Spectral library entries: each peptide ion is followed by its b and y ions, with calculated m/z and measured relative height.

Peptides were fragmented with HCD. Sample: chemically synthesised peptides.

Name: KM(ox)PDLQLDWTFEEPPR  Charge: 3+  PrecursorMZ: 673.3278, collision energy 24
175.119 = 5 = y1
272.172 = 7 = y2
276.138 = 9 = b2
365.184 = 12 = b6++
369.224 = 80 = y3
387.693 = 20 = y6++
421.726 = 4 = b7++
438.217 = 8 = y7++
479.239 = 15 = b8++
488.217 = 5 = b4
498.267 = 39 = y4
531.256 = 13 = y8++
572.279 = 20 = b9++
601.301 = 13 = b5
622.803 = 24 = b10++
627.310 = 69 = y5
645.312 = 2 = y10++
696.337 = 3 = b11++
729.360 = 36 = b6
760.858 = 8 = b12++
774.378 = 100 = y6
825.379 = 9 = b13++
842.444 = 14 = b7
875.426 = 61 = y7
957.471 = 54 = b8
1061.505 = 24 = y8
1143.550 = 15 = b9
1176.532 = 19 = y9
1244.598 = 12 = b10
1289.616 = 2 = y10

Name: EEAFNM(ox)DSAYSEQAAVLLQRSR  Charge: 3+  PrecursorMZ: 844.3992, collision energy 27
175.119 = 4 = y1
259.092 = 20 = b2
330.130 = 20 = b3
330.201 = 2 = y5++
386.743 = 4 = y6++
436.277 = 3 = y7++
471.796 = 4 = y8++
477.198 = 4 = b4
507.314 = 2 = y9++
571.344 = 6 = y10++
591.241 = 2 = b5
635.865 = 6 = y11++
679.381 = 31 = y12++
760.913 = 51 = y13++
796.431 = 43 = y14++
839.947 = 91 = y15++
897.461 = 97 = y16++
970.978 = 60 = y17++
1028.000 = 100 = y18++
1101.534 = 28 = y19++
1137.053 = 19 = y20++

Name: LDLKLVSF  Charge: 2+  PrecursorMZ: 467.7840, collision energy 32
166.086 = 100 = y1
229.118 = 35 = b2
253.118 = 47 = y2
470.297 = 38 = b4
583.381 = 24 = b5
593.366 = 17 = y5
682.450 = 19 = b6
706.450 = 15 = y6
821.477 = 14 = y7

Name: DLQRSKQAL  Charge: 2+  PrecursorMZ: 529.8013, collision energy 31
132.102 = 23 = y1
203.139 = 26 = y2
229.118 = 18 = b2
331.198 = 8 = y3
357.177 = 3 = b3
364.706 = 4 = b6++
415.746 = 12 = y7++
428.735 = 67 = b7++
464.254 = 59 = b8++
472.288 = 18 = y8++
513.278 = 12 = b4
546.325 = 5 = y5
600.310 = 14 = b5
702.426 = 13 = y6
728.405 = 100 = b6
830.484 = 28 = y7
856.464 = 33 = b7
927.501 = 3 = b8

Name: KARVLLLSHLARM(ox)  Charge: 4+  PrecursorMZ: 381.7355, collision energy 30
166.053 = 4 = y1
253.641 = 10 = y4++
284.700 = 3 = b5++
322.171 = 23 = y5++
340.222 = 4 = b9+++
365.687 = 15 = y6++
390.234 = 7 = y10+++
393.191 = 71 = y3
397.784 = 5 = b7++
401.596 = 4 = b11+++
422.229 = 15 = y7++
441.300 = 8 = b8++
465.947 = 100 = y12+++
478.771 = 11 = y8++
506.276 = 60 = y4
509.830 = 10 = b9++
535.313 = 3 = y9++
568.393 = 1 = b5
643.334 = 7 = y5
681.477 = 3 = b6
730.366 = 7 = y6
794.561 = 1 = b7
881.593 = 3 = b8

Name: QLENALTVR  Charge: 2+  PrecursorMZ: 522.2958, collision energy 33
175.119 = 36 = y1
242.150 = 15 = b2
274.187 = 14 = y2
371.193 = 5 = b3
375.235 = 65 = y3
488.319 = 54 = y4
559.356 = 40 = y5
673.399 = 62 = y6
802.442 = 100 = y7
915.526 = 13 = y8

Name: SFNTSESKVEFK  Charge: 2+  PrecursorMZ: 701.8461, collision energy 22
147.113 = 19 = y1
235.108 = 21 = b2
294.181 = 79 = y2
349.151 = 15 = b3
423.224 = 19 = y3
450.198 = 18 = b4
522.292 = 14 = y4
527.774 = 8 = y9++
537.230 = 5 = b5
584.796 = 100 = y10++
650.387 = 6 = y5
658.330 = 15 = y11++
666.273 = 3 = b6
737.419 = 19 = y6
753.305 = 4 = b7
866.462 = 23 = y7
881.400 = 4 = b8
953.494 = 46 = y8
980.468 = 19 = b9
1054.542 = 26 = y9
1109.511 = 59 = b10
1168.584 = 27 = y10
1256.579 = 19 = b11

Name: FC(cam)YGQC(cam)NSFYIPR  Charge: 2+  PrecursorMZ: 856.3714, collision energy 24
175.119 = 6 = y1
272.172 = 100 = y2
308.106 = 51 = b2
385.256 = 22 = y3
528.191 = 12 = b4
548.319 = 19 = y4
656.250 = 7 = b5
695.388 = 11 = y5
702.822 = 24 = y11++
782.420 = 13 = y6
782.837 = 15 = y12++
896.462 = 17 = y7
1056.493 = 38 = y8
1184.552 = 18 = y9
1241.573 = 48 = y10
1327.487 = 8 = b10
1404.636 = 56 = y11
1440.571 = 10 = b11

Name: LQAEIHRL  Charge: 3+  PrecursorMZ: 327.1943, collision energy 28
213.135 = 18 = y3++
242.150 = 6 = b2
269.677 = 21 = y4++
288.203 = 27 = y2
334.198 = 6 = y5++
369.716 = 14 = y6++
424.741 = 45 = b7++
425.262 = 100 = y3
538.346 = 48 = y4
555.314 = 1 = b5
667.389 = 29 = y5
738.426 = 9 = y6

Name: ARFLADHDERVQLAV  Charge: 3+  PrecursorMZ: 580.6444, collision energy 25
118.086 = 34 = y1
189.123 = 41 = y2
302.207 = 3 = y3
406.214 = 21 = b7++
463.728 = 24 = b8++
528.249 = 7 = b9++
533.786 = 21 = y9++
606.299 = 7 = b10++
655.834 = 10 = b11++
674.362 = 24 = b6
719.863 = 59 = b12++
776.405 = 90 = b13++
811.924 = 100 = b14++
814.478 = 7 = y7
926.448 = 3 = b8
929.505 = 14 = y8

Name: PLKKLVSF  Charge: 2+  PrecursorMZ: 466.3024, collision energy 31
166.086 = 78 = y1
211.144 = 28 = b2
253.118 = 100 = y2
339.239 = 19 = b3
340.247 = 26 = b6++
383.763 = 23 = b7++
417.776 = 8 = y7++
467.334 = 13 = b4
580.418 = 26 = b5
593.366 = 23 = y5
679.487 = 37 = b6
721.461 = 97 = y6
766.519 = 19 = b7
834.545 = 35 = y7

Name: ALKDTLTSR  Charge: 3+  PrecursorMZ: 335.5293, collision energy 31
175.119 = 34 = y1
185.128 = 7 = b2
262.151 = 32 = y2
363.199 = 100 = y3
428.250 = 14 = b4
476.283 = 7 = y4
529.298 = 15 = b5
577.330 = 10 = y5
692.357 = 14 = y6